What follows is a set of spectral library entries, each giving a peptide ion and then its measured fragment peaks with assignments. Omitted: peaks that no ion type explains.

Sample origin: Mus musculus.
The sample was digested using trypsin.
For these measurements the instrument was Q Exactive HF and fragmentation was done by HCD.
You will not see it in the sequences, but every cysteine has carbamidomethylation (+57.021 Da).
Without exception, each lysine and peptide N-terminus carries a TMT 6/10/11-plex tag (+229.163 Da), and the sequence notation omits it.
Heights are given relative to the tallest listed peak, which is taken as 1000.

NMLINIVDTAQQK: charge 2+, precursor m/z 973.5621
{200.139, 45} [int. IN-CO]
{228.134, 105} [int. IN]
{230.170, 1000} [cleaved tag]
{316.218, 127} [a1]
{341.218, 43} [int. LIN]
{344.212, 583} [b1]
{376.275, 347} [y1]
{447.258, 330} [a2]
{475.253, 861} [b2]
{487.307, 48} [y2-NH3]
{504.334, 239} [y2]
{560.343, 212} [a3]
{571.311, 40} [b3-NH3]
{588.338, 847} [b3]
{615.367, 59} [y3-NH3]
{632.393, 155} [y3]
{673.427, 64} [a4]
{701.422, 345} [b4]
{703.430, 109} [y4]
{787.472, 63} [a5]
{798.438, 54} [b5-NH3]
{804.478, 220} [y5]
{815.465, 514} [b5]
{900.554, 55} [a6]
{919.505, 151} [y6]
{928.548, 147} [b6]
{1018.574, 121} [y7]
{1027.617, 49} [b7]
{1142.644, 92} [b8]
{1245.701, 86} [y9]
Estimated probability: 0.99

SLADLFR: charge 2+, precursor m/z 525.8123
{120.081, 488} [imm. F]
{158.092, 176} [y1-NH3]
{175.119, 532} [y1]
{230.170, 290} [cleaved tag]
{233.165, 95} [int. LF-CO]
{261.160, 25} [int. LF]
{289.207, 54} [a1]
{300.156, 112} [int. LAD]
{305.161, 160} [y2-NH3]
{317.202, 146} [b1]
{322.187, 53} [y2]
{402.291, 46} [a2]
{430.286, 152} [b2]
{435.271, 401} [y3]
{501.323, 132} [b3]
{616.351, 1000} [b4]
{621.336, 25} [y5]
{729.434, 87} [b5]
Estimated probability: 0.99

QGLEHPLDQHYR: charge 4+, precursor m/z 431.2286
{136.076, 330} [imm. Y]
{158.092, 151} [y1-NH3]
{175.119, 870} [y1]
{183.149, 639} [int. PL-CO]
{211.144, 159} [int. PL]
{230.170, 822} [cleaved tag]
{235.119, 131} [int. HP]
{238.124, 110} [y3++]
{249.098, 451} [int. EH-H2O]
{267.109, 136} [int. EH]
{321.156, 169} [y2-NH3]
{326.171, 272} [int. PLD]
{330.233, 151} [a1]
{338.182, 841} [y2]
{358.228, 498} [b1]
{415.250, 1000} [b2]
{475.241, 265} [y3]
{500.339, 448} [a3]
{528.335, 768} [b3]
{586.273, 287} [y4-NH3]
{603.300, 385} [y4]
{629.382, 344} [a4]
{657.378, 881} [b4]
{718.327, 364} [y5]
{794.437, 166} [b5]
{831.411, 269} [y6]
{928.464, 123} [y7]
Estimated probability: 0.99